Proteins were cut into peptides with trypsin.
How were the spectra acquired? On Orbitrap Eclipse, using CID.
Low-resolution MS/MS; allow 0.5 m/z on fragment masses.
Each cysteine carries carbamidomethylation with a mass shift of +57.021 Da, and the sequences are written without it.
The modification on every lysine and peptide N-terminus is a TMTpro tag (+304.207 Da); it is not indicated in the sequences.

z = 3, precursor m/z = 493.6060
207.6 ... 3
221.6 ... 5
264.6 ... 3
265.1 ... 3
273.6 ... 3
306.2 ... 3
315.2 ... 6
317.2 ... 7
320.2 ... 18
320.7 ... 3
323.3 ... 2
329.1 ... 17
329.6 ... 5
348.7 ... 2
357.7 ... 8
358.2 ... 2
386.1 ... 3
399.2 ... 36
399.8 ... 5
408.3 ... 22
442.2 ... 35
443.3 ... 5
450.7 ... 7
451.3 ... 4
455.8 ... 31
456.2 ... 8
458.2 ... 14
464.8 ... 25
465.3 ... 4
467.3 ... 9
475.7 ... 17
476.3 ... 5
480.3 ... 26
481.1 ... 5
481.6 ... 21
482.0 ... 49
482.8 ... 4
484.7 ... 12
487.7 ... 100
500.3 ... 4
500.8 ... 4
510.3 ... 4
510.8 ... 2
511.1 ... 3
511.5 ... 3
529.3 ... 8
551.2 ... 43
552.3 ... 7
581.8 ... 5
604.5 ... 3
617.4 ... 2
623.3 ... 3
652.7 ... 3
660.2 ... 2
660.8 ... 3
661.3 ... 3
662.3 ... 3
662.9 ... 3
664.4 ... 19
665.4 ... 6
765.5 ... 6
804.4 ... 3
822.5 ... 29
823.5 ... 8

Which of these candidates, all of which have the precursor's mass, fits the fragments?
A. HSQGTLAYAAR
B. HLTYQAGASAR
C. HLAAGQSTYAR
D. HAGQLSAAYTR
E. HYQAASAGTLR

HSQGTLAYAAR, listed as A. How many b and y ions match? 19 for A, 7 for B, 5 for C, 4 for D and 6 for E.

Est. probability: 99%
Ions assigned: 487.7 -> p-H2O+++; 551.2 -> y5; 399.2 -> b5-H2O++; 442.2 -> b1; 455.8 -> b6-H2O++; 822.5 -> y8; 480.3 -> y4; 464.8 -> b6++; 408.3 -> b5++; 664.4 -> y6; 329.1 -> b3++; 475.7 -> y9++; 357.7 -> b4++; 529.3 -> b2; 823.5 -> y8 isotope; 552.3 -> y5 isotope; 317.2 -> y3; 765.5 -> y7; 665.4 -> y6 isotope; 581.8 -> b8++; 481.1 -> y4 isotope; 443.3 -> b1 isotope; 500.3 -> b7++; 617.4 -> b9++